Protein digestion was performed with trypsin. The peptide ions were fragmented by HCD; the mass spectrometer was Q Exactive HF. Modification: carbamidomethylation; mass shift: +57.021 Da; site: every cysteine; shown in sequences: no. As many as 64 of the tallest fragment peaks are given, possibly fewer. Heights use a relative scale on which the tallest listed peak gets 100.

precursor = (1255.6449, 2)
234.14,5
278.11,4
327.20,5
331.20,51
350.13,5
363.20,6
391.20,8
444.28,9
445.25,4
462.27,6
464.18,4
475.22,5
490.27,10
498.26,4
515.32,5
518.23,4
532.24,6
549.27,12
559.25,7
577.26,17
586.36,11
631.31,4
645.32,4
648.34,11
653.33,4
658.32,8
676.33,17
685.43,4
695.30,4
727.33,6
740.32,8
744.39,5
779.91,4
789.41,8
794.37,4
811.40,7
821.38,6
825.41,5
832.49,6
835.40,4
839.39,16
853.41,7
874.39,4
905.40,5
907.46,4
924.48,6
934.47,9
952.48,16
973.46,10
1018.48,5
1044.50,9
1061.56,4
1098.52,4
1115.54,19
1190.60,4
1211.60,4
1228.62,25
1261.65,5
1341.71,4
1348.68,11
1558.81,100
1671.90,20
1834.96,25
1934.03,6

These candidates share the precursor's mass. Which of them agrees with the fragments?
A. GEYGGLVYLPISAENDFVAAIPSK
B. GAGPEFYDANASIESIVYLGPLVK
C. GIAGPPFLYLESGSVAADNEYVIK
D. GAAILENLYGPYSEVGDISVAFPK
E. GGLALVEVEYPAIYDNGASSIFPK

A, that is, GEYGGLVYLPISAENDFVAAIPSK. Looking at matched b and y ions, we get 22 for A, 1 for B, 0 for C, 1 for D and 0 for E.

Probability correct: 99%
Fragment assignments:
y2 234.14
int YGG 278.11
int GGLV 327.20
y3 331.20
b3 350.13
int YGGL 391.20
y4 444.28
b5 464.18
int PISAE 498.26
y5 515.32
a6 549.27
b6-H2O 559.25
b6 577.26
y6 586.36
a7 648.34
b7-H2O 658.32
b7 676.33
y7 685.43
y15^2+ 779.91
a8 811.40
b8-H2O 821.38
y8 832.49
b8 839.39
a9 924.48
b9-H2O 934.47
b9 952.48
y10 1061.56
y11 1190.60
y12 1261.65
y13 1348.68
y15 1558.81
y16 1671.90
y17 1834.96
y18 1934.03